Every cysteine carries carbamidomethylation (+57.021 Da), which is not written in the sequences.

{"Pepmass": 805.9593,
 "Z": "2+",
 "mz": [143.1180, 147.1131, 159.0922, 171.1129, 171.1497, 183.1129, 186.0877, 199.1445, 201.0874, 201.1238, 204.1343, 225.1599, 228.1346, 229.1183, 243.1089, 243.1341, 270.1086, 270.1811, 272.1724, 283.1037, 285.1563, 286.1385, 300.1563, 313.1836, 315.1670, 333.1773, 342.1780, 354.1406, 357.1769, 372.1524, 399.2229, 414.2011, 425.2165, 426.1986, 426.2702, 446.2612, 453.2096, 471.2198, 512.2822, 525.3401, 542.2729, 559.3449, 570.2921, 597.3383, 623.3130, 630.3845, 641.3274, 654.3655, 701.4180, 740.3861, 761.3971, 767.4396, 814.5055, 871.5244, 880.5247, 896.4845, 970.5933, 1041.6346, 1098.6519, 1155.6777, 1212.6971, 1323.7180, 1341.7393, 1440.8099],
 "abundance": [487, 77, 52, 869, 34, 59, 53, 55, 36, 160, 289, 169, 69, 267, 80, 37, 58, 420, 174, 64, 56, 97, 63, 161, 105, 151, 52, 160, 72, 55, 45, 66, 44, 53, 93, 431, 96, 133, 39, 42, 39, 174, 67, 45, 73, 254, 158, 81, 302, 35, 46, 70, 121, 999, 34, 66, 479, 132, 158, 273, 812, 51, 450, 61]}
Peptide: AVVEGGGAVGLAAILEGK (0.99)
Modified residues: none; Formula: C71H123N19O23; Precursor mass error: +0.1 ppm; Bonds covered: 16 of 17; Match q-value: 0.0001; From protein: L-serine deaminase (srdh-1, Q21080); Protein positions: 369-386
Fragment ions: 871.5244 y9, 171.1129 b2, 1212.6971 y14, 143.1180 a2, 970.5933 y10, 1341.7393 y15, 446.2612 y4, 270.1811 b3, 701.4180 y7, 204.1343 y2, 1155.6777 y13, 229.1183 int. VE, 630.3845 y6, 559.3449 y5, 201.1238 int. VE-CO, 641.3274 b8, 1098.6519 y12, 333.1773 y3, 1041.6346 y11, 814.5055 y8, 315.1670 y3-H2O, 286.1385 int. VEG, 243.1089 int. GGGA, 147.1131 y1, 623.3130 b8-H2O, 228.1346 int. GAV, 570.2921 b7, 300.1563 int. LEG, 1440.8099 y16, 285.1563 int. GGAV, 199.1445 int. VV, 186.0877 int. GGA, 1323.7180 y15-H2O, 399.2229 b4, 243.1341 int. LE, 171.1497 int. VV-CO

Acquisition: The material is from Caenorhabditis elegans. Proteins were proteolysed with trypsin. Instrument for these spectra: Q Exactive. Note that fragments of known charge are reported as if singly charged.